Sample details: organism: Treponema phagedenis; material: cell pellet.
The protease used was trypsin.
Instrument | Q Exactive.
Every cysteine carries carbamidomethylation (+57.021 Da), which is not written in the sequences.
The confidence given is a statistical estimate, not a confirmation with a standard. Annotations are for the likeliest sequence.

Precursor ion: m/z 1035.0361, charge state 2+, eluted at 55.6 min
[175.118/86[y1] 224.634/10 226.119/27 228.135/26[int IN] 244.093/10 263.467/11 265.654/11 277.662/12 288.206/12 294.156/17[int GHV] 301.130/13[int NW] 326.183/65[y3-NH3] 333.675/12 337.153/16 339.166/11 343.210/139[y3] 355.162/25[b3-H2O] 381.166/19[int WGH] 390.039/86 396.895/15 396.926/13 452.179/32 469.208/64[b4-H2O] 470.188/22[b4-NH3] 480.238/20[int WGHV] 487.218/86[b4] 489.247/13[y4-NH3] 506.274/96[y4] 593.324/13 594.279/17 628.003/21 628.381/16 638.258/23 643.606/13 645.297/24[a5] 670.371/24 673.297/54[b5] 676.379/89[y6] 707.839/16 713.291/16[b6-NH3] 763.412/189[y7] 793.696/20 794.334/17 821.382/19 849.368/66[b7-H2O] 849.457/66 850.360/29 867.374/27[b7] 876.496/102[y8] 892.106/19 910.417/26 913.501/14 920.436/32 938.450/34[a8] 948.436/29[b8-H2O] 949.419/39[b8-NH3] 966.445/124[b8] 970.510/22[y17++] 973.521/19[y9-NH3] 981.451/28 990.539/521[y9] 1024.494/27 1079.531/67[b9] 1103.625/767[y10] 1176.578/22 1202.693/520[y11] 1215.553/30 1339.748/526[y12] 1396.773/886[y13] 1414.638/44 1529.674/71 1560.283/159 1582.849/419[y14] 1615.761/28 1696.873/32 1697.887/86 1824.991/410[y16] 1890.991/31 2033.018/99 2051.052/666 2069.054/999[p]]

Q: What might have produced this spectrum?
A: EDKNWGHVINLSGLYPAR 0.99